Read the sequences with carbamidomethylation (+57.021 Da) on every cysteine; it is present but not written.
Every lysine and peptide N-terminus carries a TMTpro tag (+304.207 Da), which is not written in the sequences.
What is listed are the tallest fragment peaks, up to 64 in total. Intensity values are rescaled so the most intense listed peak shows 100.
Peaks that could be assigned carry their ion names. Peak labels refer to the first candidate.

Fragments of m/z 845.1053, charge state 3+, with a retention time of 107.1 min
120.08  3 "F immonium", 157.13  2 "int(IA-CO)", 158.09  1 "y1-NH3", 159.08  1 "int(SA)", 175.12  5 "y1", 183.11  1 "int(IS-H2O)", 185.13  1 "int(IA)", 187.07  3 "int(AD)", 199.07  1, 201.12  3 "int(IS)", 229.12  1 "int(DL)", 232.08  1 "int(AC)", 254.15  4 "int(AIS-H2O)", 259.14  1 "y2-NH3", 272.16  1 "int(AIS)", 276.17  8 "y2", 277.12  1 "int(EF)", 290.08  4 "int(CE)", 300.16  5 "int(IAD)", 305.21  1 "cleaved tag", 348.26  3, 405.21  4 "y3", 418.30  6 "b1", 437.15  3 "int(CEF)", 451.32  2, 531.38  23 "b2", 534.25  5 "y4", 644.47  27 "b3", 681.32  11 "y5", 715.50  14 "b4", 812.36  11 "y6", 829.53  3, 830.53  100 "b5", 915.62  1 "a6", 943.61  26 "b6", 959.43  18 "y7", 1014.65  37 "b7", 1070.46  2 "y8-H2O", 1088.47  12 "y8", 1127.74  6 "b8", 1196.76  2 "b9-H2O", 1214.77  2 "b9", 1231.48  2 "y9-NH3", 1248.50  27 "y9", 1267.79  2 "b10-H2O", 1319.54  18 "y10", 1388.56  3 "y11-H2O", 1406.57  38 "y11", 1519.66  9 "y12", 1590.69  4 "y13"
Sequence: LLIADLAISACEFMFEETR
Estimated confidence: 0.99
Monoisotopic mass: 2532.2929 Da
Precursor error: +0.5 ppm
Matched intensity: 98%
Bonds covered: 18 of 18
Organism: Rattus norvegicus
Observed mass: 2532.294 Da
Residues the ladder does not order: none

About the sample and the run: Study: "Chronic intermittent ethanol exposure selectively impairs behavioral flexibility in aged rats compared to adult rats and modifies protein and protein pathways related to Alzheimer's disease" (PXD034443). The sample was prepared from Rattus norvegicus. Conditions of this sample: material: hippocampus; time: aged (70 weeks old at start); tmt mix: ethanol gavage and water gavage rats; fraction: 10. The digest was prepared with trypsin. Instrument = Q Exactive HF.